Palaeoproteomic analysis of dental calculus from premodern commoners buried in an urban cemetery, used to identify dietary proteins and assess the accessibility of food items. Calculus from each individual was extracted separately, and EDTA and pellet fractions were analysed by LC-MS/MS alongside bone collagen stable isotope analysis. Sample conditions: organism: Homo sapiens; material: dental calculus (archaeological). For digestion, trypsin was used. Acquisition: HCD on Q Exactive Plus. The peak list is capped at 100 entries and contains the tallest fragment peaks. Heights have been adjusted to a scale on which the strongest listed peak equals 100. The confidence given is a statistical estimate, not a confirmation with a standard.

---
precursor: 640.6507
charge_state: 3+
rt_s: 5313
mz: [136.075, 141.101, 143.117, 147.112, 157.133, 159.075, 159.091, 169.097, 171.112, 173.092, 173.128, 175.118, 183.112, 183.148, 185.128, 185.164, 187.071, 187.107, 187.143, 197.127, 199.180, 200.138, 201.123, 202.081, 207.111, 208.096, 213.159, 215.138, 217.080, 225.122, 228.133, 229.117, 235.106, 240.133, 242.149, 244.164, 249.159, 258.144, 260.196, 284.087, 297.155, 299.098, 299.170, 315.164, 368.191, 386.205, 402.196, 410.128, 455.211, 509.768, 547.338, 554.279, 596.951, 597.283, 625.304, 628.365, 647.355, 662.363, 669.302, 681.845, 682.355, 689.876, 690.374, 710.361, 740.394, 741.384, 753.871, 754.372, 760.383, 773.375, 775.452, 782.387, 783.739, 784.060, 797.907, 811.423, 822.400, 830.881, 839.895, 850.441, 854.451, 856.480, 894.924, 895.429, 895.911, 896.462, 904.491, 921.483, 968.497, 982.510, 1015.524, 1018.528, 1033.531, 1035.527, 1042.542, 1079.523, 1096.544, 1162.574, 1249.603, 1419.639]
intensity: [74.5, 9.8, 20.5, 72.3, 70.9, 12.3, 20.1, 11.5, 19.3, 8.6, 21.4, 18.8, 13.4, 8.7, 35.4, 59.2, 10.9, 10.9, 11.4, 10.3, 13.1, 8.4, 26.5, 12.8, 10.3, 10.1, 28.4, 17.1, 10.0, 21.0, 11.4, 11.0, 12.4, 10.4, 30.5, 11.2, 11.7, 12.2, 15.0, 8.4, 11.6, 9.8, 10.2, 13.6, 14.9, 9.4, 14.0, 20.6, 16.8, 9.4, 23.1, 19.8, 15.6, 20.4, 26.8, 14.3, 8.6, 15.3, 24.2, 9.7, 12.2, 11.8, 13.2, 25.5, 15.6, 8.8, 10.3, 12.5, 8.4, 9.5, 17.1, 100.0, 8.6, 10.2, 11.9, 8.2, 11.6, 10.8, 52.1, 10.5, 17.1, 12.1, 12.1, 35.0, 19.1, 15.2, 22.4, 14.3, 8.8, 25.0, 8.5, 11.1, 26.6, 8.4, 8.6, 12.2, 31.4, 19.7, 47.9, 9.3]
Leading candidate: IQDGSGLSQ[Deamidated]EEIDRMIK (0.99)
Modified residues: deamidation on Q9
Chemical formula: C79H134N22O31S
Calculated monoisotopic mass: 1918.9306 Da
Precursor mass error: -0.2 ppm
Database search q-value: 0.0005
Neutral mass: 1918.930 Da
Order not fixed by the main ion series: I1-Q2, R14-M15
Peak annotations: 147.112: y(1), 202.081: internal-GSG, 225.122: b(2)-NH3, 240.133: internal-SGL-H2O, 242.149: b(2), 258.144: internal-SGL, 260.196: y(2), 315.164: internal-GSGL, 547.338: y(4), 625.304: y(10)^2+, 662.363: y(5), 681.845: y(11)^2+, 710.361: y(12)^2+, 753.871: y(13)^2+, 754.372: y(13)^2+ M+1, 773.375: y(14)-H2O^2+, 775.452: y(6), 782.387: y(14)^2+, 830.881: b(15)^2+, 839.895: y(15)^2+, 894.924: y(16)-H2O^2+, 895.429: y(16)-NH3^2+, 904.491: y(7), 1015.524: y(8)-H2O, 1033.531: y(8), 1162.574: y(9), 1249.603: y(10)